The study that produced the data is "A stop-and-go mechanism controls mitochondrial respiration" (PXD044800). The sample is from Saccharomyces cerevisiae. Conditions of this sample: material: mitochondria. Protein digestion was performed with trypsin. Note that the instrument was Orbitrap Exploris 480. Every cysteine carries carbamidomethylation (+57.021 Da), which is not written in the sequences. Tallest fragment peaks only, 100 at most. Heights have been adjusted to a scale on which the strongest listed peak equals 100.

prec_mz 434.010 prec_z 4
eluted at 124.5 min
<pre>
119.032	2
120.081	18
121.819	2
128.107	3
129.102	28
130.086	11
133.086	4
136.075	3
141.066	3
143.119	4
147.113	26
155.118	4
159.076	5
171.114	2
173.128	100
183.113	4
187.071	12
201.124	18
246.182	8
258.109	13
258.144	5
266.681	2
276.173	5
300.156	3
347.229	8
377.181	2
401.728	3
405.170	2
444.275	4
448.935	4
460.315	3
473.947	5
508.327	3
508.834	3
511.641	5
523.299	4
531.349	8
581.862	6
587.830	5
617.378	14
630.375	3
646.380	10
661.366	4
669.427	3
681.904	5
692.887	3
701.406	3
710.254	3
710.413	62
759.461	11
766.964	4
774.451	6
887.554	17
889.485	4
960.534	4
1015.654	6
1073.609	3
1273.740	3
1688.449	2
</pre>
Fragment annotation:
147.113 → y1
246.182 → y2
347.229 → y3
460.315 → y4
531.349 → y5
646.380 → y6
759.461 → y7
887.554 → y8
444.275 → y8++
1015.654 → y9
508.327 → y9++
581.862 → y10++
617.378 → y11++
681.904 → y12++
710.413 → y13++
473.947 → y13+++
766.964 → y14++
511.641 → y14+++
201.124 → b2
129.102 → y1-H2O
130.086 → y1-NH3
701.406 → y13-H2O++
183.113 → b2-H2O
173.128 → a2
143.119 → LG-CO internal
159.076 → GE-CO internal
171.114 → LG internal
187.071 → GE internal
258.109 → GEA internal
258.144 → SLG internal
276.173 → FK internal
300.156 → LGE internal
120.081 → imm F
508.834 → y9++ isotope
Proposed sequence: LSLGEAFKKIDAITVK
Estimated probability: 0.99
Modified residues: none | Formula: C80H137N19O23 | Calculated mass: 1732.0135 Da | Cleavages seen: 14 of 15